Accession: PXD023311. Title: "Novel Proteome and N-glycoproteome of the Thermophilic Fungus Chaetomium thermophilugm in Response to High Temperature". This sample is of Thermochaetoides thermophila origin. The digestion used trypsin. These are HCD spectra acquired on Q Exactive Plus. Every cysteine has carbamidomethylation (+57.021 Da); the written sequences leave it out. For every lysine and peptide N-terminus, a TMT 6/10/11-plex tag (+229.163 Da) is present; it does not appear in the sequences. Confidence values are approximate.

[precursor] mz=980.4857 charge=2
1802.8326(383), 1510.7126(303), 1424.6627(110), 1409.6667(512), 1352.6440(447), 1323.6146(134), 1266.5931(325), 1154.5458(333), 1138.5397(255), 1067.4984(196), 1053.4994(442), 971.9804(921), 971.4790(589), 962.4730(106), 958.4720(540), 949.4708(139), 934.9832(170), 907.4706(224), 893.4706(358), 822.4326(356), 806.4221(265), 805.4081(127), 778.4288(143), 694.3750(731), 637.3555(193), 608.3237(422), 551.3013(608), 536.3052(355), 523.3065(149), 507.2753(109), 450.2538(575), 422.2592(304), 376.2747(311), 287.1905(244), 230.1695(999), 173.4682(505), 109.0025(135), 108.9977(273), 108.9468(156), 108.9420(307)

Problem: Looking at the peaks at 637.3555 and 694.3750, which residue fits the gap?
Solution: Subtraction gives 57.0195, which matches the residue mass of glycine (G) (57.0215).

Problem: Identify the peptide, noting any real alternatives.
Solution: GYTGPTTCAQGTCK
Confidence: 99%

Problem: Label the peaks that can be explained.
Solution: [(230.1695, "intact tag"), (287.1905, "b1"), (376.2747, "y1"), (422.2592, "a2"), (450.2538, "b2"), (523.3065, "a3"), (536.3052, "y2"), (551.3013, "b3"), (608.3237, "b4"), (637.3555, "y3"), (694.3750, "y4"), (778.4288, "a6"), (805.4081, "y5-NH3"), (806.4221, "b6"), (822.4326, "y5"), (893.4706, "y6"), (907.4706, "b7"), (971.4790, "prec-H2O^2+"), (971.9804, "prec-H2O^2+ 13C"), (1053.4994, "y7"), (1067.4984, "b8"), (1138.5397, "b9"), (1154.5458, "y8"), (1266.5931, "b10"), (1323.6146, "b11"), (1352.6440, "y10"), (1409.6667, "y11"), (1424.6627, "b12"), (1510.7126, "y12")]